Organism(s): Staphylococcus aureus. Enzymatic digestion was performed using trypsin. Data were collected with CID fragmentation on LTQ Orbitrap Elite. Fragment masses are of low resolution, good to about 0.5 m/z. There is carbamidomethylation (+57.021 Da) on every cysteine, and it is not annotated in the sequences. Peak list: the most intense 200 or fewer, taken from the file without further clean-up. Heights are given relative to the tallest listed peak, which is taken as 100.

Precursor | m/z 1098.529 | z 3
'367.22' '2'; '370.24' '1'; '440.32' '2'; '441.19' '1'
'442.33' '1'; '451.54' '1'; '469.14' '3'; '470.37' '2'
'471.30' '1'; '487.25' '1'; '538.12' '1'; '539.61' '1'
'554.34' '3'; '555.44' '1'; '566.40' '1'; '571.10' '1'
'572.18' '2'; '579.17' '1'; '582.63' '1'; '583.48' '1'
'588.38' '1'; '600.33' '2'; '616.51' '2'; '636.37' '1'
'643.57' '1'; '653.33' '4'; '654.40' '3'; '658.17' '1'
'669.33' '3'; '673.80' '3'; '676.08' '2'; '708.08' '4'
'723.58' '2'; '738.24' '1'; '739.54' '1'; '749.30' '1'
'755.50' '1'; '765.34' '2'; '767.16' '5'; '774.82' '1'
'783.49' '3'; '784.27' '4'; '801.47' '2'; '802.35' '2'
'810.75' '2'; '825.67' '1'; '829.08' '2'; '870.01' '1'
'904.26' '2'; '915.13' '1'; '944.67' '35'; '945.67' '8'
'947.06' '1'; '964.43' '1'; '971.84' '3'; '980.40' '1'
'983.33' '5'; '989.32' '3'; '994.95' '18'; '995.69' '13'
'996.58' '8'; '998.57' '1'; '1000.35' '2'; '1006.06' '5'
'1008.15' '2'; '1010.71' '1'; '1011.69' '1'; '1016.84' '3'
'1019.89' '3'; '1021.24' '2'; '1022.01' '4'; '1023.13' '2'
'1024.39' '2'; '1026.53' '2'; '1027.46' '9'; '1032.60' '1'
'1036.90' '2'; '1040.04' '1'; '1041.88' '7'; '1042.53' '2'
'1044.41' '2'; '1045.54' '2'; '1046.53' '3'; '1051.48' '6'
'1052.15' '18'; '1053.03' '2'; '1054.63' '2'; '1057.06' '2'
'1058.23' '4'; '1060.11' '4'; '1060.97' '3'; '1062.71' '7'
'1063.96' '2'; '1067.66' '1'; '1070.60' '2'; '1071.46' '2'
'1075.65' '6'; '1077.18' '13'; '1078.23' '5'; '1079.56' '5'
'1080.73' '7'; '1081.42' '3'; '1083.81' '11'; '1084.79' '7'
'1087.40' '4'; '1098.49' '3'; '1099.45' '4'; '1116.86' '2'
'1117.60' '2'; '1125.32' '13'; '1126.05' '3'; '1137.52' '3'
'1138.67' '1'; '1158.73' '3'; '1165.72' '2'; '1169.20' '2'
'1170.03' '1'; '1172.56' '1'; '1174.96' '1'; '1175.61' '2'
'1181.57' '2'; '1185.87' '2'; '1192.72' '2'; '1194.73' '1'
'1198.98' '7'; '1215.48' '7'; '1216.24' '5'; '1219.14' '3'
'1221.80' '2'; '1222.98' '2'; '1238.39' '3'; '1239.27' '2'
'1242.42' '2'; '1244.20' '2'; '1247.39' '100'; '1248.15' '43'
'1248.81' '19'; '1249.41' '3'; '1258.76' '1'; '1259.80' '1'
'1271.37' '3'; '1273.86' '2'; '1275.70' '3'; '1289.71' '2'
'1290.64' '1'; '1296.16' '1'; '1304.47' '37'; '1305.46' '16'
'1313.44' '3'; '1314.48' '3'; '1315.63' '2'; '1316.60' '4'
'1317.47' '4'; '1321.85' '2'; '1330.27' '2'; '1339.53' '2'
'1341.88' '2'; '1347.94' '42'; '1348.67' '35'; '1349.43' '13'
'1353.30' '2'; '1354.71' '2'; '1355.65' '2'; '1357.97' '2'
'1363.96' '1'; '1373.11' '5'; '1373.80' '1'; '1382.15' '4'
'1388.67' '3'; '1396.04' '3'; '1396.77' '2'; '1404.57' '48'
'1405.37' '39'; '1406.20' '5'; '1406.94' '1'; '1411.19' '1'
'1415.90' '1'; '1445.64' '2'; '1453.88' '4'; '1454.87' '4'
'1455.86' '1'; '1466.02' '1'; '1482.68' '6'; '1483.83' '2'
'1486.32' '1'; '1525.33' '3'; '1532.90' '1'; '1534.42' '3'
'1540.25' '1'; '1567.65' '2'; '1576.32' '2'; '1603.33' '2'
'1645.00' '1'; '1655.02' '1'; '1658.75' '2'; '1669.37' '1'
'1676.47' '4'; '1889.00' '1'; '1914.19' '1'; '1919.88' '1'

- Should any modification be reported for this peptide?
  Yes; oxidation on M25.

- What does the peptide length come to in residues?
  29 residues.

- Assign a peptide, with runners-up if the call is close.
  SENGVISNPFFLTPEESVYEAEALM(+15.99)GKYR (confident)

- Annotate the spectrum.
  b6 600.33, b7-18 669.33, b8 801.47, y16(2+) 944.67, y17(2+) 994.95, b10-18 1027.46, b10 1045.54, y18(2+) 1051.48, y19(2+) 1125.32, b11 1192.72, y21(2+) 1247.39, y22(2+) 1304.47, y23(2+) 1347.94, b13-18 1388.67, y24(2+) 1404.57, y12 1445.64, y25(2+) 1453.88

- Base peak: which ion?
  m/z 1247.39 is y21(2+): the last 21 residues (PFFLTPEESVYEAEALMGKYR), charge 2+.

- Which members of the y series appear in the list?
  y12, y16, y17, y18, y19, y21, y22, y23, y24 and y25.

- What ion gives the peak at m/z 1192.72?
  Identity of m/z 1192.72: b11 - the first 11 residues (SENGVISNPFF), charge 1+.